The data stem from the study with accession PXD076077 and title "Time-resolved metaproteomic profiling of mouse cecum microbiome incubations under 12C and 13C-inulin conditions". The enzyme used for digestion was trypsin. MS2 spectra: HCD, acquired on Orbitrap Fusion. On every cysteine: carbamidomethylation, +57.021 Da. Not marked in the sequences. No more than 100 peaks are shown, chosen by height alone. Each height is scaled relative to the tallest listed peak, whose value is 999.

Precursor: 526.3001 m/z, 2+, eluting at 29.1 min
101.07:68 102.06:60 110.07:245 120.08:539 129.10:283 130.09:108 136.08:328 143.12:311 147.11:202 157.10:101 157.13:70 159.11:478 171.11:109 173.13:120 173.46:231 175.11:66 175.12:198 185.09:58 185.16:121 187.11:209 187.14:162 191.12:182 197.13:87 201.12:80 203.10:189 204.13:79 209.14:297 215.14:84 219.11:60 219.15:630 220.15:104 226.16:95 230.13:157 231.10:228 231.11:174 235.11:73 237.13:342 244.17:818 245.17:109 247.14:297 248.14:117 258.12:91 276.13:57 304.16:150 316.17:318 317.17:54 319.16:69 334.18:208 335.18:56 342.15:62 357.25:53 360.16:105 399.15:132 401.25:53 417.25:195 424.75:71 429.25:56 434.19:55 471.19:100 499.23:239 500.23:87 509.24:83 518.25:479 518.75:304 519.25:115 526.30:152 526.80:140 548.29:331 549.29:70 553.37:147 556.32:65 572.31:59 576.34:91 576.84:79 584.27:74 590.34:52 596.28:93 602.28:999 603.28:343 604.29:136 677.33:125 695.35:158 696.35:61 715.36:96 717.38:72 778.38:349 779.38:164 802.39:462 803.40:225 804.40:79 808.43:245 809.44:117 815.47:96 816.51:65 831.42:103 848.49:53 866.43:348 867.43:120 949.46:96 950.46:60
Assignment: HVFDPVIPK
Confidence: confident, 99%
Runners-up: none
Error: -0.5 ppm
Intensity explained: 27%
Bond coverage: 6 of 8
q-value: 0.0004
Measured neutral mass: 1050.586 Da
Order not fixed by the main ion series: H1-V2, F3-D4
Fragment assignments: 110.07 (immonium H), 120.08 (immonium F), 129.10 (y1-18), 130.09 (y1-17), 147.11 (y1), 209.14 (a2), 226.16 (y2-18), 237.13 (b2), 244.17 (y2), 245.17 (y2 isotope), 357.25 (y3), 360.16 (int(FDP)), 499.23 (b4), 500.23 (b4 isotope), 526.30 (precursor^2), 526.80 (precursor^2 isotope), 553.37 (y5), 596.28 (b5), 695.35 (b6), 696.35 (b6 isotope), 808.43 (b7), 809.44 (b7 isotope), 815.47 (y7)